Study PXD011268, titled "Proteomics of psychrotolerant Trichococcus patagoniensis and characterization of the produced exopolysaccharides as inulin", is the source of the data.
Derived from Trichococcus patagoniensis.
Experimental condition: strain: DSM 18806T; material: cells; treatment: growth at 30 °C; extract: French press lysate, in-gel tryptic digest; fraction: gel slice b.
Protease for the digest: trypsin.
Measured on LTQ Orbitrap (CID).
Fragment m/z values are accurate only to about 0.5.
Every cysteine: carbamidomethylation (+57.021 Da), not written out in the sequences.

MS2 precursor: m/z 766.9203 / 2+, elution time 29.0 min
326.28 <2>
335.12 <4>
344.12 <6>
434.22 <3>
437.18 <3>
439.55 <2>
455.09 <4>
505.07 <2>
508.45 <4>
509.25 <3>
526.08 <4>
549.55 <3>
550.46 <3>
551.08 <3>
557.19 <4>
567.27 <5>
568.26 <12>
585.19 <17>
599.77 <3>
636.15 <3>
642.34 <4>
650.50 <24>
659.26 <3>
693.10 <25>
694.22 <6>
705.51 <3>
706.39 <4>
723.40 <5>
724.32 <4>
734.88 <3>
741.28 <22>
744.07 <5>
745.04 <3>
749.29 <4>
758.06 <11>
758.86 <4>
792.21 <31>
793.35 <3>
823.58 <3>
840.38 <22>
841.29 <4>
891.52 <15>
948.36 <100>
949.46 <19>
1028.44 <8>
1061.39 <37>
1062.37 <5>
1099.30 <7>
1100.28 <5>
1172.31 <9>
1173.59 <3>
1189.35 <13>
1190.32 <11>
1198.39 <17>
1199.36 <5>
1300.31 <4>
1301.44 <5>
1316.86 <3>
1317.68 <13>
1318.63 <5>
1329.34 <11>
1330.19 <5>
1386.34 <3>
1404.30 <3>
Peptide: SKQQIGVVGMAVMGK [0.99]
Formula: C65H117N19O19S2; Calculated mass: 1531.8215 Da; Intensity explained: 80%; Backbone bonds with an ion: 12 of 14; Protein: 6-phosphogluconate dehydrogenase, decarboxylating (C8U37_10721, A0A2T5ILF1); Protein positions: 2-16; Organism: Trichococcus patagoniensis
Explained peaks: 335.12 is y3 | 344.12 is b3 | 434.22 is y4 | 455.09 is b4-NH3 | 505.07 is y5 | 557.19 is a5 | 567.27 is b5-H2O | 568.26 is b5-NH3 | 585.19 is b5 | 636.15 is y6 | 642.34 is b6 | 659.26 is y13++ | 693.10 is y7 | 694.22 is y7 iso1 | 741.28 is b7 | 758.06 is parent-H2O++ | 792.21 is y8 | 793.35 is y8 iso1 | 840.38 is b8 | 841.29 is b8 iso1 | 891.52 is y9 | 948.36 is y10 | 949.46 is y10 iso1 | 1028.44 is b10 | 1061.39 is y11 | 1062.37 is y11 iso1 | 1099.30 is b11 | 1100.28 is b11 iso1 | 1189.35 is y12 | 1190.32 is y12 iso1 | 1198.39 is b12 | 1199.36 is b12 iso1 | 1317.68 is y13 | 1318.63 is y13 iso1 | 1329.34 is b13 | 1330.19 is b13 iso1